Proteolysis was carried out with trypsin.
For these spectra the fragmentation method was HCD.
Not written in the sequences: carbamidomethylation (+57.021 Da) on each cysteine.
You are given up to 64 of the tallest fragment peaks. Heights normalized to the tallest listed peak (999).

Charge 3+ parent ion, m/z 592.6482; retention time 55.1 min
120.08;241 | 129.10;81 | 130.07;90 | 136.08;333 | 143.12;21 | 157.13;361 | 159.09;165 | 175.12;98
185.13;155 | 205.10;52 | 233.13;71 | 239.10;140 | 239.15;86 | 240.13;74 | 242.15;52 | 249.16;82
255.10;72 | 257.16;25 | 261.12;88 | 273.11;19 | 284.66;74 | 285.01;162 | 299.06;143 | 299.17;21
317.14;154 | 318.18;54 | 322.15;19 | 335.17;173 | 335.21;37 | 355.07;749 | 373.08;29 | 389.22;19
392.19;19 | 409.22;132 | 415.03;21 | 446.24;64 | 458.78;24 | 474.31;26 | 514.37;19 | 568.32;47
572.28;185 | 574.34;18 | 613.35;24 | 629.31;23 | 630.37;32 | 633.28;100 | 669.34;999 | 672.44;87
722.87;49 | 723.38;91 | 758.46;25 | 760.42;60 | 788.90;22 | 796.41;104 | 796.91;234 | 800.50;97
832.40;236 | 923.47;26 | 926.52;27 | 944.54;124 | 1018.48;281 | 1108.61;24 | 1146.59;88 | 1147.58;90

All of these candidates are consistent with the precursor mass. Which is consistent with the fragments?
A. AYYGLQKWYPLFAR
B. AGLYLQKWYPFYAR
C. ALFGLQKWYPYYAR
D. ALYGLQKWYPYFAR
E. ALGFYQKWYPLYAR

C

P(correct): 0.99
Peak labels: [(120.08, "imm(F)"), (136.08, "imm(Y)"), (157.13, "a2+"), (159.09, "imm(W)"), (175.12, "y1+"), (185.13, "b2+"), (205.10, "internal FG"), (233.13, "internal YP-CO"), (242.15, "internal LQ"), (257.16, "internal QK"), (261.12, "internal YP"), (299.17, "internal GLQ"), (318.18, "internal LFG"), (335.17, "y5++"), (389.22, "b4+"), (409.22, "y3+"), (446.24, "internal FGLQ"), (572.28, "y4+"), (630.37, "b6+"), (669.34, "y5+"), (722.87, "y11++"), (758.46, "b7+"), (796.41, "y12++"), (832.40, "y6+"), (926.52, "b8-H2O+"), (944.54, "b8+"), (1018.48, "y7+")]